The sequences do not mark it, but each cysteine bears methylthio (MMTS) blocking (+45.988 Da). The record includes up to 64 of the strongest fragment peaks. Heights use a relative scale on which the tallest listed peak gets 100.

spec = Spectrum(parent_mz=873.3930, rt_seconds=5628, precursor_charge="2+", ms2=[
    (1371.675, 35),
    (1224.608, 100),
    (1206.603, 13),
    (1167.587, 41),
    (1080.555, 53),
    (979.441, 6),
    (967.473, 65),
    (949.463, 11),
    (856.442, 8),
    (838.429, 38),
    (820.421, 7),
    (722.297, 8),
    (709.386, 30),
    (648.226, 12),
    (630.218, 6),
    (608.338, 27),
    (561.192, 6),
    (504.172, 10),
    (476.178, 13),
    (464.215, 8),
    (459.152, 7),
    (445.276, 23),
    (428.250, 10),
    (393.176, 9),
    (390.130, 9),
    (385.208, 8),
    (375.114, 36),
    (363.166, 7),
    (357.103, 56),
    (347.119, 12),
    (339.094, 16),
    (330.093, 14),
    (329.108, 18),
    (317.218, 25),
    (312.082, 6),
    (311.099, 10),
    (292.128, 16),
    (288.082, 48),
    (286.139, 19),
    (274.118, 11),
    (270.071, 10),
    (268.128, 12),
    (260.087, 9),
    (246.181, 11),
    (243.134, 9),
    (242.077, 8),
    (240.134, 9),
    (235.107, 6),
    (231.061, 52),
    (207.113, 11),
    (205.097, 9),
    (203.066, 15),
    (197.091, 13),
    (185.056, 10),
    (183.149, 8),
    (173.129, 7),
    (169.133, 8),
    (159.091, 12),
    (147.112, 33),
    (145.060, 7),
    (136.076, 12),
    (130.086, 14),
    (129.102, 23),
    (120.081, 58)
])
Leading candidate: DDGSFGSLEETYQAVK, probability 0.99
Modified residues: none; Molecular formula: C75H112N18O30; Intensity explained: 80%; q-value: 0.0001; From protein: Dolichyl-diphosphooligosaccharide--protein glycosyltransferase subunit 2 (AXG93_3105s1190, A0A176WLM7); Residues: 46-61; Organism: Marchantia polymorpha
Fragment annotation:
immonium F: 120.08
y(1)-H2O: 129.10
y(1)-NH3: 130.09
immonium Y: 136.08
int(GS): 145.06
y(1): 147.11
a(2): 203.07
int(FG): 205.10
int(SF-CO): 207.11
b(2): 231.06
int(SF): 235.11
int(LE): 243.13
y(2): 246.18
a(3): 260.09
b(3)-H2O: 270.07
b(3): 288.08
int(YQ): 292.13
y(3): 317.22
a(4): 347.12
b(4)-H2O: 357.10
int(YQA): 363.17
b(4): 375.11
int(TYQ): 393.18
y(4)-NH3: 428.25
y(4): 445.28
int(TYQA): 464.22
b(5)-H2O: 504.17
b(6)-H2O: 561.19
y(5): 608.34
b(7)-H2O: 648.23
y(6): 709.39
y(7)-H2O: 820.42
y(7): 838.43
y(8)-H2O: 949.46
y(8): 967.47
y(9): 1080.56
y(10): 1167.59
y(11)-H2O: 1206.60
y(11): 1224.61
y(12): 1371.68

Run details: The material is from Marchantia polymorpha. Digestion was done with trypsin. Note that the data were acquired on Orbitrap Exploris 480 with HCD fragmentation.